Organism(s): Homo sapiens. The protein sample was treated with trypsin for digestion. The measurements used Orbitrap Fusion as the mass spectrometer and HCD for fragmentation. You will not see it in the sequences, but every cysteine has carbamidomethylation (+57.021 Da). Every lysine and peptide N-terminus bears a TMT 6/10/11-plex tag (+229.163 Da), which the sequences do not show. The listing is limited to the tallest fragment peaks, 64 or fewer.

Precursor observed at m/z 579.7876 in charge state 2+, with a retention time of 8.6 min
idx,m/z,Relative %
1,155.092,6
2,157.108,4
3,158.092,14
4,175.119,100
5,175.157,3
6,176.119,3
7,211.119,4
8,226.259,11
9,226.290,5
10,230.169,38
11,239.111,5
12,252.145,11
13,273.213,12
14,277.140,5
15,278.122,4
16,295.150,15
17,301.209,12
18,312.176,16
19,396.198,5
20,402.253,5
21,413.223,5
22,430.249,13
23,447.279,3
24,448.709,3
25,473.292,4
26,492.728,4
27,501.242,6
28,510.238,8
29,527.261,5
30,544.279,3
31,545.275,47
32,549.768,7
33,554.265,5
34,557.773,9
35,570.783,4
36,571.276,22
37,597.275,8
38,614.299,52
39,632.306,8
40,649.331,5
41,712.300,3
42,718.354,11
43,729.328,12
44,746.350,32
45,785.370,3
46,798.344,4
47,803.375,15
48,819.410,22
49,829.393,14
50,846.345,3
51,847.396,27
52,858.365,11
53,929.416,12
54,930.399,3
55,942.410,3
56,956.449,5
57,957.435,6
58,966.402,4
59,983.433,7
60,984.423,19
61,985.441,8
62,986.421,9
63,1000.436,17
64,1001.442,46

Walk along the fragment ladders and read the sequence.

The neutral mass of the precursor (m/z 579.7876, 2+) is 1157.561 Da.

y ladder (C-terminus first), start = water + proton (19.018):
y1 175.119: +156.101 = R
y2 312.176: +137.057 = H
y3 413.223: +101.047 = T
y4 527.261: +114.038 = N
y5 614.299: +87.038 = S
y6 729.328: +115.029 = D
y7 858.365: +129.037 = E
Whole peptide (MH+) minus the last y ion: 300.20 = A with the terminal +229.16

b ladder as read from the N-terminus, with a proton (1.007) as the base:
b1 301.209: +300.202 = A with the terminal +229.16
b2 430.249: +129.040 = E
b3 545.275: +115.026 = D
b4 632.306: +87.031 = S
b5 746.350: +114.044 = N
b6 847.396: +101.046 = T
From the final b ion to the full peptide (MH+, water subtracted): 293.16 = perhaps H + R (order unknown)

AEDSNTHR matches; calculated mass 1157.563 Da.

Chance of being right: 99%
Fragment assignments:
y1-H2O 157.108
y1-NH3 158.092
y1 175.119
int. TH-CO 211.119
intact tag 230.169
int. TH 239.111
a1 273.213
y2-NH3 295.150
b1 301.209
y2 312.176
y3-NH3 396.198
a2 402.253
y3 413.223
b2 430.249
b7++ 492.728
y4-NH3 510.238
y4 527.261
b3 545.275
p-H2O++ 570.783
p-NH3++ 571.276
y5-NH3 597.275
y5 614.299
b4 632.306
y6-NH3 712.300
a5 718.354
y6 729.328
b5 746.350
b6-H2O 829.393
b6 847.396
y7 858.365